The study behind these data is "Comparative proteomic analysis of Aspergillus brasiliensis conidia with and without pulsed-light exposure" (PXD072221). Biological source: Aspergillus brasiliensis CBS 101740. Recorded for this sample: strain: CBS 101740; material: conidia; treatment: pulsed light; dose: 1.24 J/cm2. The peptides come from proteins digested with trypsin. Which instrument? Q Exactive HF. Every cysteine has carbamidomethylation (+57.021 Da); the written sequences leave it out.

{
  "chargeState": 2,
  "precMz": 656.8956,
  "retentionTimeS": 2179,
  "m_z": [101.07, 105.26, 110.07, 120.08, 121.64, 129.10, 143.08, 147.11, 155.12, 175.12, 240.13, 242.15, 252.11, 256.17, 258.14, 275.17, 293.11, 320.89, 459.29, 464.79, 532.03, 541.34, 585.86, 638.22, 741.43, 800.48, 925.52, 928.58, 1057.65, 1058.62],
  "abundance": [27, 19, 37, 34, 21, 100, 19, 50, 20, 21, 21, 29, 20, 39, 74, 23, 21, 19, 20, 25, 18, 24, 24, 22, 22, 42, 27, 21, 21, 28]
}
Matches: {"AAIEKVELAIQK": "secure, 99%"}
PTMs: none
Chemical formula: C59H105N15O18
Theoretical neutral mass: 1311.7762 Da
Mass error: +0.3 ppm
Backbone bonds with an ion: 8 of 11
Source protein: 5-methyltetrahydropteroyltriglutamate--homocysteine S-methyltransferase (ASPBRDRAFT_31046, A0A1L9UI03)
Location: 314-325
Protein's organism: Aspergillus brasiliensis
Fragment ions:
129.10,y1-H2O
258.14,y2-NH3
147.11,y1
800.48,y7
256.17,b3
242.15,internal IQ
925.52,b9
101.07,Q immonium
464.79,y8^2
585.86,y10^2
275.17,y2
928.58,y8
1057.65,y9
459.29,y4
143.08,b2